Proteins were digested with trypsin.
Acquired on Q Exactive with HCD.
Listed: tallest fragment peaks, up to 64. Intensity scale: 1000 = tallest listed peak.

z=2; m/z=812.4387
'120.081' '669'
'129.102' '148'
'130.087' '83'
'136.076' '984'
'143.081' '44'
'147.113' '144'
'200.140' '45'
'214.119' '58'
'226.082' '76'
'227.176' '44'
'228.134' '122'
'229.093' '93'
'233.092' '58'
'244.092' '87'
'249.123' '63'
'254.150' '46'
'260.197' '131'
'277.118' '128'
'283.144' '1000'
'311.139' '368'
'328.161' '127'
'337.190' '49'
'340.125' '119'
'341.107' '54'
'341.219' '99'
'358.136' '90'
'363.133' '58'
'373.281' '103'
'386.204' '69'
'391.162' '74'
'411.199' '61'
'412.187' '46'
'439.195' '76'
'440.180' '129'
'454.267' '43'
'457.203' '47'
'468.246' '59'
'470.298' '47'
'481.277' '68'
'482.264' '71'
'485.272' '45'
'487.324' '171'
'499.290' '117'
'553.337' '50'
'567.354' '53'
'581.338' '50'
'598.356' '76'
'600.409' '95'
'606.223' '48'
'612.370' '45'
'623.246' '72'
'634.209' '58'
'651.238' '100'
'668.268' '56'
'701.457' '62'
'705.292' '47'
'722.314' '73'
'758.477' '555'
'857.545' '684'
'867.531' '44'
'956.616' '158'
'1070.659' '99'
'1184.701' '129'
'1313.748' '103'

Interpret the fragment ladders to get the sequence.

The precursor at m/z 812.4387 with charge 2+ has a neutral mass of 1622.863 Da.

Start at 19.018 (water plus a proton) and follow the y series from the C-terminus:
y1 147.113: +128.095 = K
y2 260.197: +113.084 = L/I
y3 373.281: +113.084 = L/I
y4 487.324: +114.043 = N
y5 600.409: +113.085 = L/I
y6 701.457: +101.048 = T
y7 758.477: +57.020 = G
y8 857.545: +99.068 = V
y9 956.616: +99.071 = V
y10 1070.659: +114.043 = N
y11 1184.701: +114.042 = N
y12 1313.748: +129.047 = E
Delta mass, final y ion to intact peptide (MH+): 310.12 = a mass that would fit F + Y

Reading from the N-terminal end, the b series starts at a proton (1.007):
b2 311.139: +310.132 = a mass that would fit F + Y
b3 440.180: +129.041 = E
b5 668.268: +228.088 = a mass that would fit M + P, or N + N

From these steps alone: <310.132>ENNVVGTLNLLK. L stands for leucine or isoleucine, which have the same mass.

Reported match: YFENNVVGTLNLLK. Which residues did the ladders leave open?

YF weighs 310.132, for the gap of 310.132.
Its calculated mass is 1622.867 Da, and the precursor gives 1622.863.

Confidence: confident
Peak labels:
mz,ion
283.144,a2
136.076,imm. Y
857.545,y8
120.081,imm. F
758.477,y7
311.139,b2
487.324,y4
956.616,y9
129.102,y1-H2O
147.113,y1
260.197,y2
440.180,b3
1184.701,y11
277.118,int. FE
328.161,int. NNV
228.134,int. LN
340.125,int. ENN-H2O
1313.748,y12
373.281,y3
651.238,b5-NH3
341.219,int. LNL
1070.659,y10
600.409,y5
229.093,int. NN
358.136,int. ENN
244.092,int. EN
130.087,y1-NH3
226.082,int. EN-H2O
391.162,int. FEN
386.204,int. GTLN
249.123,int. FE-CO
701.457,y6
214.119,int. NV
668.268,b5
470.298,y4-NH3
457.203,int. ENNV
412.187,a3
200.140,int. LN-CO
227.176,int. LL